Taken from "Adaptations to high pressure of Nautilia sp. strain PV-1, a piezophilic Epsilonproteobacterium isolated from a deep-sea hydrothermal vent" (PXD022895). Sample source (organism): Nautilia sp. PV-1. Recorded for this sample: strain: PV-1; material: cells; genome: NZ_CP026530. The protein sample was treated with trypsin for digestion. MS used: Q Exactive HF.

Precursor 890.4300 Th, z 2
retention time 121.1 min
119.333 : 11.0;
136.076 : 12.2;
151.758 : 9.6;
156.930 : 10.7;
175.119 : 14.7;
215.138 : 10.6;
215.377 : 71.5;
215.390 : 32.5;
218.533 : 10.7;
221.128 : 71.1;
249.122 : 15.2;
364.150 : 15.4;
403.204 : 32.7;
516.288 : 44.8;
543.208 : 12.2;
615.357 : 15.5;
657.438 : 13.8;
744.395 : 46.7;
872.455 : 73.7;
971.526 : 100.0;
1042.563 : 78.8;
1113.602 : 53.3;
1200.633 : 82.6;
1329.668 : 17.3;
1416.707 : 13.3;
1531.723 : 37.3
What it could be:
1) TFDSESAAVQEVLNNR (firm)
Mass error: +1.1 ppm
Share of listed intensity explained: 79%
Bonds covered: 13 of 15
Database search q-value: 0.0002
Precursor neutral mass: 1778.845 Da
Order not fixed by the main ion series: T1-F2
Assigned peaks: y8 971.526; y11 1200.633; y9 1042.563; y7 872.455; a2 221.128; y10 1113.602; y6 744.395; y4 516.288; y14 1531.723; y3 403.204; y12 1329.668; y5 615.357; b3 364.150; b2 249.122; y1 175.119; y13 1416.707